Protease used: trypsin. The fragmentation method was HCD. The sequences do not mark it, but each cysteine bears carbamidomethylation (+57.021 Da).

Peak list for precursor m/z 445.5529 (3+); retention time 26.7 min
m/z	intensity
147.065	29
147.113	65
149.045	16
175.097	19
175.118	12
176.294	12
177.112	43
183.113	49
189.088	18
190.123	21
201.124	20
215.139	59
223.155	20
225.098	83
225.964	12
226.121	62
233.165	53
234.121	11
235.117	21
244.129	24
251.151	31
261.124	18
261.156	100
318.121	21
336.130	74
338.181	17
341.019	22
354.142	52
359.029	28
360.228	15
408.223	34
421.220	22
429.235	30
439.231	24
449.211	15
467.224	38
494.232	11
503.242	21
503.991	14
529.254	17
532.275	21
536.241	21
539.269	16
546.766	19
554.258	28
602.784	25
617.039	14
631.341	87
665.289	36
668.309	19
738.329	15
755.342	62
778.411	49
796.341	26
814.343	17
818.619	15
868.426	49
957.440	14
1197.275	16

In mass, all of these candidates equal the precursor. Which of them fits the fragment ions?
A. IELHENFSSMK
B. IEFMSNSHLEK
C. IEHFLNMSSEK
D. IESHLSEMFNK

The peptide is IESHLSEMFNK (D).

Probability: 99%
Peak labels: 147.113 y1; 261.156 y2; 408.223 y3; 539.269 y4; 668.309 y5; 755.342 y6; 868.426 y7; 503.242 y8^2+; 546.766 y9^2+; 467.224 b4; 234.121 b4^2+; 244.129 y2-NH3; 494.232 y8-H2O^2+; 449.211 b4-H2O; 215.139 a2; 439.231 a4; 336.130 internal ESH-H2O; 338.181 internal SHL; 354.142 internal ESH